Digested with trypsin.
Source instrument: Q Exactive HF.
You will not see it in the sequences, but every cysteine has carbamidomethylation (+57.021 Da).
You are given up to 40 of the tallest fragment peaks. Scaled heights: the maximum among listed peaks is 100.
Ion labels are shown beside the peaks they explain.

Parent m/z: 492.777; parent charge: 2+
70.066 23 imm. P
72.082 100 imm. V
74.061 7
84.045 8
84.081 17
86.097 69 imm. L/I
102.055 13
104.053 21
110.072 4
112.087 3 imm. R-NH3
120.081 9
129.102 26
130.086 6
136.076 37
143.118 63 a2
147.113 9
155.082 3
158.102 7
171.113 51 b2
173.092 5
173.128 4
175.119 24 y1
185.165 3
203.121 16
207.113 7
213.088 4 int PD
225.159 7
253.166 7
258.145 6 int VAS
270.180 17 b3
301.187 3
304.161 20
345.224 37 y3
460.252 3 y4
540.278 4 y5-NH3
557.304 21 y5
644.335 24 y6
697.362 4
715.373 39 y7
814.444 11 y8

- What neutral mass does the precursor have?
  In daltons, 983.539, from (m/z − 1.00728) × 2.

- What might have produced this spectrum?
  {"GLVASPDGIR": "secure"}

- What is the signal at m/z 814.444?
  m/z 814.444 is identified as y8, representing the last 8 residues (VASPDGIR), charge 1+.

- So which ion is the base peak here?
  Identity of m/z 72.082: imm. V - the immonium ion of valine.